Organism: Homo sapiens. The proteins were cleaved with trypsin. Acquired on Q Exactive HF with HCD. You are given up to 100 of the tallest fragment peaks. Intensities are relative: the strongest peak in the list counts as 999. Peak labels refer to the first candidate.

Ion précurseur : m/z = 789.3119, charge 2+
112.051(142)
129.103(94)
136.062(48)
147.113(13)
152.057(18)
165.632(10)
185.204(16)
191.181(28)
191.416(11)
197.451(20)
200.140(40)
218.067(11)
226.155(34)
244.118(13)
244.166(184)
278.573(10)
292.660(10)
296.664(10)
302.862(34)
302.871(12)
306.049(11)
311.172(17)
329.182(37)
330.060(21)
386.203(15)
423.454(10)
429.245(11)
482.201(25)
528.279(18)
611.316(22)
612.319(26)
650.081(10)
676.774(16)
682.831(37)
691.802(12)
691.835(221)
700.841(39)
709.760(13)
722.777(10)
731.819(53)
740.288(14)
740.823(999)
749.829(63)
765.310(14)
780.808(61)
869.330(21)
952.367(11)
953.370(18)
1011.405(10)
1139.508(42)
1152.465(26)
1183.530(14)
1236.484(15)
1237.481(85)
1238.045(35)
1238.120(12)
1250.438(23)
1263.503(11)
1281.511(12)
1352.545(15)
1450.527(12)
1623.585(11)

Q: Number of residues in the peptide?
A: Residue count: 14.

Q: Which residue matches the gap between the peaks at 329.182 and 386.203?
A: The separation is 57.021, consistent with glycine (G) at residue mass 57.021.

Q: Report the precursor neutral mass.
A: Taking the proton mass 1.00728 off the m/z and then multiplying by 2 gives 1576.609 Da.

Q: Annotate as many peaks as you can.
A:
147.113	y1+ +K
244.166	y2+ +P
482.201	y4+ +GT(ph)
740.288	y6+ +EE
869.330	y7+ +E
200.140	b2+ +KA
329.182	b3+ +E
386.203	b4+ +G
528.279	b6+ +AA
129.103	y1-H2O+
226.155	y2-H2O+
952.367	y8-H3PO4+
311.172	b3-H2O+
611.316	b7-H3PO4+
1236.484	b12-H3PO4+

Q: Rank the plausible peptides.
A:
#1 KAEGAAT(ph)EEEGT(ph)PK (confident, 99%)

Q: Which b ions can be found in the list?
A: b2, b3, b4 and b6.

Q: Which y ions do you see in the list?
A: y1, y2, y4, y6 and y7.